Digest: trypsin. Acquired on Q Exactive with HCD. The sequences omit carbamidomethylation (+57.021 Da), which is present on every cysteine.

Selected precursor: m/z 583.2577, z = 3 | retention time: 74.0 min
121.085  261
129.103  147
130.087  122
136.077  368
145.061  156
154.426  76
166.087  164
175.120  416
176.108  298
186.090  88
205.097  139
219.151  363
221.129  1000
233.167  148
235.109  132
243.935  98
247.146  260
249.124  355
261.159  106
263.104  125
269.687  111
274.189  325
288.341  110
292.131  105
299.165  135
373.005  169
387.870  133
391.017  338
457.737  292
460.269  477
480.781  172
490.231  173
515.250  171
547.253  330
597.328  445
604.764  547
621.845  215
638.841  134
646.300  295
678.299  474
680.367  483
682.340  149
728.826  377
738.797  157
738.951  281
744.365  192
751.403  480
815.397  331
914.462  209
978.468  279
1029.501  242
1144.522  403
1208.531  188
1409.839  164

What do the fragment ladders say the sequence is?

The uncharged mass of the precursor at m/z 583.2577 (3+) is 1746.751 Da.

y-ion series, C-terminus onward, starting at 19.018 (water plus a proton):
y1 175.120: +156.102 = R
y2 274.189: +99.069 = V
y3 460.269: +186.080 = W
y4 597.328: +137.059 = H
y5 744.365: +147.037 = M(+15.99)
y6 815.397: +71.032 = A
y7 978.468: +163.071 = Y
y9 1208.531: +230.063 = possibly D + D
MH+ exceeds the last y ion by 539.23, corresponding to a gap that this step does not resolve

Series: b; read from: N-terminus; start: a proton (1.007):
b2 145.061: +144.054 = a gap that could be G + S
b3 292.131: +147.070 = F

Joining the ladders at b 292.131 and y 1208.531: 248.10 = a gap that could be F + T

That gives <144.054>F<248.10><230.063>YAM(+15.99)HWVR; these steps do not settle the rest.

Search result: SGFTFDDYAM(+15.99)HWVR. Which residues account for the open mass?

Gap 144.054 -> SG (144.053)
Gap 248.10 -> TF (248.116)
Gap 230.063 -> DD (230.054)
Its calculated mass is 1746.746 Da, and the precursor gives 1746.751.

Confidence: high, 99%
Ion assignments: 136.077 = Imm-Y, 145.061 = b2, 175.120 = y1, 274.189 = y2, 292.131 = b3, 299.165 = y4++, 460.269 = y3, 515.250 = y8-CH4SO++, 547.253 = y8++, 597.328 = y4, 604.764 = y9++, 646.300 = y10-CH4SO++, 678.299 = y10++, 680.367 = y5-CH4SO, 728.826 = y11++, 744.365 = y5, 751.403 = y6-CH4SO, 815.397 = y6, 914.462 = y7-CH4SO, 978.468 = y7, 1029.501 = y8-CH4SO, 1144.522 = y9-CH4SO, 1208.531 = y9